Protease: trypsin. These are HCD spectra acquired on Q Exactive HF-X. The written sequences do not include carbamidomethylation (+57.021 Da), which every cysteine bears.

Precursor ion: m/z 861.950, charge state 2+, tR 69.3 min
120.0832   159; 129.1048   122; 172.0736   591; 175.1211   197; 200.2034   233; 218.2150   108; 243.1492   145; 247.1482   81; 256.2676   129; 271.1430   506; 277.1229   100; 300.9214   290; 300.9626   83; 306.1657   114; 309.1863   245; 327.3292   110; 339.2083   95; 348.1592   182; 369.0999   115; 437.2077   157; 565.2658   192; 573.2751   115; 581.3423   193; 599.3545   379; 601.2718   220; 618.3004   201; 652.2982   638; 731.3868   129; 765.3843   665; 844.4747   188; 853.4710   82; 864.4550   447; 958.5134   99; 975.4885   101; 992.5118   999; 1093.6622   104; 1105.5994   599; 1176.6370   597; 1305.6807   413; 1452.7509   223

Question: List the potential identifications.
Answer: GNVFEAIQVLSQMMR
Probability: 99%

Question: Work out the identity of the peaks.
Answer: 175.1211 is y1, 306.1657 is y2, 437.2077 is y3, 565.2658 is y4, 652.2982 is y5, 765.3843 is y6, 864.4550 is y7, 992.5118 is y8, 1105.5994 is y9, 1176.6370 is y10, 1305.6807 is y11, 1452.7509 is y12, 172.0736 is b2, 271.1430 is b3, 618.3004 is b6, 731.3868 is b7, 958.5134 is b9, 975.4885 is y8-NH3, 601.2718 is b6-NH3, 243.1492 is a3, 247.1482 is int(VF), 277.1229 is int(FE), 348.1592 is int(FEA), 120.0832 is imm(F)

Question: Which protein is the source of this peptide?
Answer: Putative gluconeogenesis factor (RAK27_08760, A0AAW9K2P0, Carnobacterium maltaromaticum), residues 110 to 124.

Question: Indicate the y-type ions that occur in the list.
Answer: y1, y2, y3, y4, y5, y6, y7, y8, y9, y10, y11 and y12.